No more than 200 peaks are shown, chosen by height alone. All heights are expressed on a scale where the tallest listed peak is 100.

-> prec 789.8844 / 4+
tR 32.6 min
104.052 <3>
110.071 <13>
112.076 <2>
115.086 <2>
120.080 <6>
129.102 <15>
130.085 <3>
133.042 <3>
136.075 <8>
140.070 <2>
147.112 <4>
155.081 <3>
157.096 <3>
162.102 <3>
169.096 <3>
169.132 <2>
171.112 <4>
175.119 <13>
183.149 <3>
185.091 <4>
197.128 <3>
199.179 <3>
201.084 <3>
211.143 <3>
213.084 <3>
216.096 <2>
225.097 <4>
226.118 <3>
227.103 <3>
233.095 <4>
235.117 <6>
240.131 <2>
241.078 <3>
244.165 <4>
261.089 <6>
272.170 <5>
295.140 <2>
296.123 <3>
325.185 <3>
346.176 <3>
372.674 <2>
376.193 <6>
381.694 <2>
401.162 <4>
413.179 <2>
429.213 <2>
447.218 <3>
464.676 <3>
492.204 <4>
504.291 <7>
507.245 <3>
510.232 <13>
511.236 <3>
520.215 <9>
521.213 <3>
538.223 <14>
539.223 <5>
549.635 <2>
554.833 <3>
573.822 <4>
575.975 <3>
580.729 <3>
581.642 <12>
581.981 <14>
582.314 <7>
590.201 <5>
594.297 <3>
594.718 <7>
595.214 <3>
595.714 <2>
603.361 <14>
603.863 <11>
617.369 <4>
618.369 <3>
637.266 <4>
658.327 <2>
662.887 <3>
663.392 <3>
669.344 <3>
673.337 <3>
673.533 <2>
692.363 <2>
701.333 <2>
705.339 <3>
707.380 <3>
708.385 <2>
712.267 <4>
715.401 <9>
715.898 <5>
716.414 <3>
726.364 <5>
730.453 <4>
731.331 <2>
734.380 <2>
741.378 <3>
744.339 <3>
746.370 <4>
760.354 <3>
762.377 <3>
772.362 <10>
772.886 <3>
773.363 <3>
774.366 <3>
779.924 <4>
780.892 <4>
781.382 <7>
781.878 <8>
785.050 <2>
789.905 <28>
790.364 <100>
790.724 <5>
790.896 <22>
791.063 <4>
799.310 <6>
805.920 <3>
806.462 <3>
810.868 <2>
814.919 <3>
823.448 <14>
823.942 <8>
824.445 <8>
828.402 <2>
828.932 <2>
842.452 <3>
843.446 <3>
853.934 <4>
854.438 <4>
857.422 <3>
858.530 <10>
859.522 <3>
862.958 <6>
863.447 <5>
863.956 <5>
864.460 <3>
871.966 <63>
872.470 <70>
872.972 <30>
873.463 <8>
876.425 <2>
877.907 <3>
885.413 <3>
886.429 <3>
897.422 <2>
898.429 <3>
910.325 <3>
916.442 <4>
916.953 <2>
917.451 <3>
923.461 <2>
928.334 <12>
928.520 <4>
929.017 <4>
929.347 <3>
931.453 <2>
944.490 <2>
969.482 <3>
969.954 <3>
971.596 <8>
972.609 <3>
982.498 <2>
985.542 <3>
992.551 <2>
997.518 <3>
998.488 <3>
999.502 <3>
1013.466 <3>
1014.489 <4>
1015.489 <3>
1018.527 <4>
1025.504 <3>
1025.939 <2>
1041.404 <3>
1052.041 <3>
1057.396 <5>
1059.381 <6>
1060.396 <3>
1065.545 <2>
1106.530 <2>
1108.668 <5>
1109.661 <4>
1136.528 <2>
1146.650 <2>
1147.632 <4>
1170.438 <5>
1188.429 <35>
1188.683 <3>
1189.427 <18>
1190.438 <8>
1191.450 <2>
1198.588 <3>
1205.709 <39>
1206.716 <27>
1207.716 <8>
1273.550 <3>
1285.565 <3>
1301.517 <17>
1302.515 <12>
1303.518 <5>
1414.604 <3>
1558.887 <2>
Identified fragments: 104.052 M immonium, 110.071 H immonium, 157.096 int PS-CO, 175.119 y1+, 183.149 int IP-CO, 185.091 int PS, 211.143 int IP, 225.097 int HS, 233.095 a2+, 235.117 int HP, 261.089 b2+, 376.193 y3+, 464.676 b8++, 504.291 y4+, 538.223 int PSESH, 539.223 int PSESH isotope, 554.833 y9++, 581.642 y15+++, 581.981 y15+++ isotope, 582.314 y15+++ 2nd isotope, 594.718 b10++, 595.214 b10++ isotope, 595.714 b10++ 2nd isotope, 603.361 y10++, 603.863 y10++ isotope, 617.369 y5+, 618.369 y5+ isotope, 662.887 y11-H2O++, 663.392 y11-H2O++ isotope, 712.267 b6+, 715.401 y12++, 715.898 y12++ isotope, 730.453 y6+, 779.924 y13++, 799.310 b7+, 814.919 y14-NH3++, 823.448 y14++, 858.530 y7+, 862.958 y15-H2O++, 863.447 y15-NH3++, 863.956 y15-NH3++ isotope, 864.460 y15-NH3++ 2nd isotope, 871.966 y15++, 872.470 y15++ isotope, 872.972 y15++ 2nd isotope, 910.325 b8-H2O+, 928.334 b8+, 928.520 y16++, 929.017 y16++ isotope, 971.596 y8+, 1059.381 b9+, 1108.668 y9+, 1170.438 b10-H2O+, 1188.429 b10+, 1188.683 y10-NH3+, 1189.427 b10+ isotope, 1190.438 b10+ 2nd isotope, 1191.450 b10+ 3rd isotope, 1205.709 y10+, 1206.716 y10+ isotope, 1207.716 y10+ 2nd isotope, 1301.517 b11+, 1302.515 b11+ isotope, 1303.518 b11+ 2nd isotope, 1414.604 b12+
Ranked matches: {"MEEQGHSEMEIIPSESHPHIQLLKSNR": 0.99}
PTMs: none; Theoretical neutral mass: 3155.5128 Da; Precursor mass error: -1.4 ppm; Bond coverage: 20 of 26; Precursor neutral mass: 3155.508 Da; Residues the ladder does not order: M1-E2, E3-H6, S16-H17, S25-N26

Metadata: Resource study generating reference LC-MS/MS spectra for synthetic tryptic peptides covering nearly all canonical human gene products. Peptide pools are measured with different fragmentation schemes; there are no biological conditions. Sample conditions: run type: standard. Fragmentation mode: HCD. Origin: chemical peptide synthesis.